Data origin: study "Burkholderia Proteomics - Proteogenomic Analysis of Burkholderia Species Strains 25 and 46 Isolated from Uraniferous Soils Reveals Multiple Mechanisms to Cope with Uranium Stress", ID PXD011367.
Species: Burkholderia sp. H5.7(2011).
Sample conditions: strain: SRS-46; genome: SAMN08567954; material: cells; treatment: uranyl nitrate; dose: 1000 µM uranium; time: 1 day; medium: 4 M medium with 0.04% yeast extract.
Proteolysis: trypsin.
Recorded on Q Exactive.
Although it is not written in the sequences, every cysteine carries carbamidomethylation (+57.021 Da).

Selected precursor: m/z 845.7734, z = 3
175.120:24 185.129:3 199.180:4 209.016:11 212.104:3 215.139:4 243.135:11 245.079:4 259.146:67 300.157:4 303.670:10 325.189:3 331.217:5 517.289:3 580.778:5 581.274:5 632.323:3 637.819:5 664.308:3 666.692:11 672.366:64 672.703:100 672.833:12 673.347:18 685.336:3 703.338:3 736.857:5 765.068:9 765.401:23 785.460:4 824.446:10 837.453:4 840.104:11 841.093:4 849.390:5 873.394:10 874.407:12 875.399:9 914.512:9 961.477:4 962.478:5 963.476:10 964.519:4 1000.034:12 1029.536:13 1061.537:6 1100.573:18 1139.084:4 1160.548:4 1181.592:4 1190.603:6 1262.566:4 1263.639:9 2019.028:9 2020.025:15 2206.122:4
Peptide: LEYDPNRSANIALVLYADGERR
Conf.: high, 90%
Mods: none; Mass error: +4.2 ppm; Cleavages seen: 9 of 21; Precursor neutral mass: 2534.298 Da; Residues the ladder does not order: L1-E2, Y3-R7, S8-N10, I11-A12, L13-Y16, G19-E20
Interpreted peaks: y4++ (259.146), y1 (175.120), y20+++ iso1 (765.401), b18 iso1 (2020.025), b19-H2O++ (1029.536), b12++ (672.833), precursor-NH3+++ (840.104), b2 (243.135), y15++ (824.446), y20+++ (765.068), b18 (2019.028), y9-NH3 (1061.537), y2 (331.217), y8-NH3 (962.478), y7-NH3 (849.390), b10++ (580.778), a2 (215.139), y8-H2O (961.477), b10 (1160.548), y6-H2O (685.336), y6 (703.338), y5 (632.323), y4 (517.289), b12-NH3++ (664.308)